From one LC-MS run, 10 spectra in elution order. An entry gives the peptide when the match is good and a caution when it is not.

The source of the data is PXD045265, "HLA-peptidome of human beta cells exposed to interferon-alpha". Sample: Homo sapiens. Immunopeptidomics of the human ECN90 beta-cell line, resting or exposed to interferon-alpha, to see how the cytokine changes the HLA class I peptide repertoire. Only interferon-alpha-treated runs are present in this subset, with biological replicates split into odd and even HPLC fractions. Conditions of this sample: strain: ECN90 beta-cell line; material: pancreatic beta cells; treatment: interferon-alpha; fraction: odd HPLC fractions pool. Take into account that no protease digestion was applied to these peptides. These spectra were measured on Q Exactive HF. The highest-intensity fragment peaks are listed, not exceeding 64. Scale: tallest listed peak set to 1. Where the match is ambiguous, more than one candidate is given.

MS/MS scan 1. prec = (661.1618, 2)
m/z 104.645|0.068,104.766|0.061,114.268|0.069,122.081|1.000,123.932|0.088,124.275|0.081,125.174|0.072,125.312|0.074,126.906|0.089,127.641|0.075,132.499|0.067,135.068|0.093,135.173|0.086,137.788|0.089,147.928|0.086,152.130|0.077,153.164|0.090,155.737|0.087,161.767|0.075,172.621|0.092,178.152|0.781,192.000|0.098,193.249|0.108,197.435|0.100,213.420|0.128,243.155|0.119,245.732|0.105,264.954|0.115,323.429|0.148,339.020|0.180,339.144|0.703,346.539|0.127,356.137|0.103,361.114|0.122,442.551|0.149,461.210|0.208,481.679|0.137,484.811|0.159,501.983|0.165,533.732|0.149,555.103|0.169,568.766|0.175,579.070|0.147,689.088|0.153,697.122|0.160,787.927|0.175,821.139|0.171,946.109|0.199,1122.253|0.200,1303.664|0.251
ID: not identified
Precursor neutral mass: 1320.309 Da

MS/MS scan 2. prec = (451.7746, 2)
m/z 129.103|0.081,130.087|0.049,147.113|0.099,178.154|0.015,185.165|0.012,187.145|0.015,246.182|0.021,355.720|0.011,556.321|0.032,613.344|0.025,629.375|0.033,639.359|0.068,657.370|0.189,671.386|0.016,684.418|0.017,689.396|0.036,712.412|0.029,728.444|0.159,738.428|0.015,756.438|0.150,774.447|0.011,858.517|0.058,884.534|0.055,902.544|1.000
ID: TLRGGATVK
Estimated confidence: probable
Molecular formula: C38H71N13O12
Bond coverage: 3 of 8
Protein match: Glucocorticoid receptor (NR3C1, P04150)
Position in protein: 32-40
Precursor neutral mass: 901.535 Da
Interpreted peaks: 147.11 = y1, 246.18 = y2, 556.32 = b6, 657.37 = b7, 756.44 = b8, 129.10 = y1-H2O, 130.09 = y1-NH3, 671.39 = y7-NH3, 639.36 = b7-H2O, 738.43 = b8-H2O, 187.15 = a2, 629.38 = a7, 728.44 = a8, 902.54 = prec

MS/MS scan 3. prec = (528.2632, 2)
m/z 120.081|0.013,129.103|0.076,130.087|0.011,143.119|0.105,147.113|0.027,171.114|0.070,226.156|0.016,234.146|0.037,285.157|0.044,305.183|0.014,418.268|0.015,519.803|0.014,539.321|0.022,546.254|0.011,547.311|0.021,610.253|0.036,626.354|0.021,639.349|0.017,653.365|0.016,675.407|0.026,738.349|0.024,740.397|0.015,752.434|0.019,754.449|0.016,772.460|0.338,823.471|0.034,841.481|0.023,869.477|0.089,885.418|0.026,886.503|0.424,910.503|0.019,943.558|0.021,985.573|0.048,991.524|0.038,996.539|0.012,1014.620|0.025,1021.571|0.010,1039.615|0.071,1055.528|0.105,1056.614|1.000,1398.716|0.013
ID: GLFKGGDM[Oxidation]SK
Estimated confidence: probable
Molecular formula: C45H74N12O15S
Bond coverage: 5 of 9
Protein match: Signal recognition particle subunit SRP54 (SRP54, P61011)
Position in protein: 439-448
Precursor neutral mass: 1054.512 Da
Interpreted peaks: 147.11 = y1, 234.15 = y2, 610.25 = y6, 738.35 = y7, 885.42 = y8, 171.11 = b2, 129.10 = y1-H2O, 130.09 = y1-NH3, 546.25 = y6-CH4SO, 143.12 = a2, 1055.53 = prec, 120.08 = imm. F
Probably co-isolated: AVNPKEIASK (2+, m/z 528.81): 285.16 = b3, 305.18 = y3, 418.27 = y4, 547.31 = y5, 639.35 = b6, 675.41 = y6, 752.43 = b7, 772.46 = y7, 823.47 = b8, 886.50 = y8, 910.50 = b9, 985.57 = y9

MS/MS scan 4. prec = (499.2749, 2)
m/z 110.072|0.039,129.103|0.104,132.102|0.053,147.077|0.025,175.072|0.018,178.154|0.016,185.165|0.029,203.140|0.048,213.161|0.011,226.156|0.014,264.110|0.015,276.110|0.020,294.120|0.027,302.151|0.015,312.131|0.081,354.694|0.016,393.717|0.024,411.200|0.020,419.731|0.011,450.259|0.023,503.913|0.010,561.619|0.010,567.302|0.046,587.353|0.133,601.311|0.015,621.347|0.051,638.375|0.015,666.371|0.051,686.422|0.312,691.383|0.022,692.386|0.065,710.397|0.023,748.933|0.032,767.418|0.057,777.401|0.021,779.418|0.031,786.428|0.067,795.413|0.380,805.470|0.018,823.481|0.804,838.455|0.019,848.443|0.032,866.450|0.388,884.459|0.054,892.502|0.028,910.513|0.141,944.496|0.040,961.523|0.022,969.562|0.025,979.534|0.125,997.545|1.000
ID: unidentified
Precursor neutral mass: 996.535 Da

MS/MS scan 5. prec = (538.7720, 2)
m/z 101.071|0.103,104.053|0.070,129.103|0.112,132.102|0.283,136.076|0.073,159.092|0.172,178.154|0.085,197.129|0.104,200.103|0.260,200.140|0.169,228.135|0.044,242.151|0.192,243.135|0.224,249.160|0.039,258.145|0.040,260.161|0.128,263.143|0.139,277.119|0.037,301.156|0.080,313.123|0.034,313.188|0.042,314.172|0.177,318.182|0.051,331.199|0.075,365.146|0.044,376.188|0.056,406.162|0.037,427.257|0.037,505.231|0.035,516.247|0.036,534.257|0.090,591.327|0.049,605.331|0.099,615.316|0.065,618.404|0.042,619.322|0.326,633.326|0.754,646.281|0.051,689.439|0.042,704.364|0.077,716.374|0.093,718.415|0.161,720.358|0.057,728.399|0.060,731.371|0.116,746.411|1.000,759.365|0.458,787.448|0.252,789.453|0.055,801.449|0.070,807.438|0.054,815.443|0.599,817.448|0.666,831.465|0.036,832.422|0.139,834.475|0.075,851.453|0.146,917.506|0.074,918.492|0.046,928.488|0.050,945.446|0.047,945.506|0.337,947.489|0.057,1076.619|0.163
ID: ERSGLSEWL
Estimated confidence: uncertain
Precursor neutral mass: 1075.529 Da
Interpreted peaks: 132.10 = y1, 318.18 = y2, 534.26 = y4, 704.36 = y6, 947.49 = y8, 759.37 = b7, 945.45 = b8, 516.25 = y4-H2O, 263.14 = b5-H2O++, 731.37 = a7, 159.09 = imm. W
Probably co-isolated: KEFEVIAQI (2+, m/z 538.80): 258.15 = b2, 260.16 = y2, 331.20 = y3, 633.33 = b5, 746.41 = b6, 817.45 = b7, 945.51 = b8

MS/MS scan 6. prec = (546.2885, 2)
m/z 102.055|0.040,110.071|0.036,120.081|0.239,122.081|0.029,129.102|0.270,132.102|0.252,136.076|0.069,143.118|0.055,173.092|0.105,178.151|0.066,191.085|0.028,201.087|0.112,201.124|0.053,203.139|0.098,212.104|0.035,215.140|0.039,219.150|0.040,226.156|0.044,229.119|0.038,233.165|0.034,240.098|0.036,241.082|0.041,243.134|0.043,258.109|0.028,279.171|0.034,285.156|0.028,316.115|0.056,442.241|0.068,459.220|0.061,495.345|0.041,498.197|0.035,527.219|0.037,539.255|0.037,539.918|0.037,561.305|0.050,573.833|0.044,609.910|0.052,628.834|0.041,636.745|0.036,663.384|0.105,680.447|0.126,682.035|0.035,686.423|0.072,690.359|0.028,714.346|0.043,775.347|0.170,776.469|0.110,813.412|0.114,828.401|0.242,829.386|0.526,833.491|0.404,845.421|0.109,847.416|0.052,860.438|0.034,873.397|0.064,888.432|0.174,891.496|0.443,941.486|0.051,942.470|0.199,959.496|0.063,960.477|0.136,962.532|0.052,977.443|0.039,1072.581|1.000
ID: AEDLERVFI
Estimated confidence: probable
Molecular formula: C49H78N12O16
Bond coverage: 6 of 8
Protein match: Hypoxanthine-guanine phosphoribosyltransferase (HPRT1, P00492)
Position in protein: 29-37
Precursor neutral mass: 1090.562 Da
Interpreted peaks: 132.10 = y1, 279.17 = y2, 663.38 = y5, 776.47 = y6, 891.50 = y7, 201.09 = b2, 316.12 = b3, 714.35 = b6, 813.41 = b7, 960.48 = b8, 942.47 = b8-H2O, 173.09 = a2, 102.06 = imm. E, 120.08 = imm. F

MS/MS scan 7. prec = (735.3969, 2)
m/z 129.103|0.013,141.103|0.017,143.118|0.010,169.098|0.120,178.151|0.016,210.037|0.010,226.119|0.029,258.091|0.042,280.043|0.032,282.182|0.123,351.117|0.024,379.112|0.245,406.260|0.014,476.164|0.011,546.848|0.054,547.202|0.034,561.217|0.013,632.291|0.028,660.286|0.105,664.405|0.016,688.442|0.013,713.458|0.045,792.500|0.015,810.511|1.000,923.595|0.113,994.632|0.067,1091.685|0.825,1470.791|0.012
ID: no reliable match
Precursor neutral mass: 1468.779 Da

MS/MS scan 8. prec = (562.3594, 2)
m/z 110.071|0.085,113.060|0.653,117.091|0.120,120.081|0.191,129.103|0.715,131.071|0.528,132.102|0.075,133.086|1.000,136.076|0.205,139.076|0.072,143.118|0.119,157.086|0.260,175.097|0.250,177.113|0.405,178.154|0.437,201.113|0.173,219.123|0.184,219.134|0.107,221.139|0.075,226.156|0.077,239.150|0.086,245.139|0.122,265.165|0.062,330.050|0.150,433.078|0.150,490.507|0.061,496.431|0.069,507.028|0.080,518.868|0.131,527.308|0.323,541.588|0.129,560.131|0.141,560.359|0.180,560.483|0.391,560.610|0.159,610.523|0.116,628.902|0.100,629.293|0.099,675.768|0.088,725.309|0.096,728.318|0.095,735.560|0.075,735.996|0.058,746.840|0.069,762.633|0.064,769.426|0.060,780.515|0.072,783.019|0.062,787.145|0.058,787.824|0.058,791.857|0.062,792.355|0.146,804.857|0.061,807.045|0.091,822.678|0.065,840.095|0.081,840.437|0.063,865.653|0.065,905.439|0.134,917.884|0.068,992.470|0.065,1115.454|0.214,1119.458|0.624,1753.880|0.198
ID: unassigned
Precursor neutral mass: 1122.704 Da

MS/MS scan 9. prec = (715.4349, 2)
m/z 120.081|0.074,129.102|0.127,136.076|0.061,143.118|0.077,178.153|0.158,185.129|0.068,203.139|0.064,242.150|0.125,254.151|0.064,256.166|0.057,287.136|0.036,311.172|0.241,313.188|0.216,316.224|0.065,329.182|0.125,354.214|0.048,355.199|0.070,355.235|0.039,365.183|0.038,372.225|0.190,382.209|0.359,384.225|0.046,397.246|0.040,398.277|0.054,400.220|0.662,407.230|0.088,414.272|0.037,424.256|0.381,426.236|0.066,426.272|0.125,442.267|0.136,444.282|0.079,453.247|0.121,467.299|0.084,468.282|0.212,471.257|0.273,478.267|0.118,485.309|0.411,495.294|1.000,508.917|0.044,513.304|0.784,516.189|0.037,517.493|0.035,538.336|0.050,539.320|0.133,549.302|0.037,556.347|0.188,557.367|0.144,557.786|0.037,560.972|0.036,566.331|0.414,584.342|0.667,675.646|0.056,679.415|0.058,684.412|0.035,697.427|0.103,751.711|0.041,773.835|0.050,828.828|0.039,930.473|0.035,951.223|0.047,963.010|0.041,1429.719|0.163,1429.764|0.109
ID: not identified
Precursor neutral mass: 1428.855 Da

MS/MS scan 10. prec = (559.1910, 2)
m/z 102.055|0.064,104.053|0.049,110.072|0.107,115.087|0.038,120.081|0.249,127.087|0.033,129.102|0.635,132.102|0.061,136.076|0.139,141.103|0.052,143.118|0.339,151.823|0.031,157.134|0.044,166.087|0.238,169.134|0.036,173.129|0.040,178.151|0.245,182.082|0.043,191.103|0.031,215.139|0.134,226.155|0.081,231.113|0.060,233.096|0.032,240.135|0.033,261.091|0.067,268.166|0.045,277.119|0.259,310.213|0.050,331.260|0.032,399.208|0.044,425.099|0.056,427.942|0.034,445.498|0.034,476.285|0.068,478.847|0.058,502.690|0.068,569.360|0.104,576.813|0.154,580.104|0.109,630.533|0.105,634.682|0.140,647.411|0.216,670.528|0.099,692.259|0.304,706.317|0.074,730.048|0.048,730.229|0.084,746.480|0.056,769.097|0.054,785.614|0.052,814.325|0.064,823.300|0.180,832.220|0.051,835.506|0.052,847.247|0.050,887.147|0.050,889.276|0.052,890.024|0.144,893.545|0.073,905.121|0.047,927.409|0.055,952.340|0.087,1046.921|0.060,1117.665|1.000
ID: unassigned
Precursor neutral mass: 1116.367 Da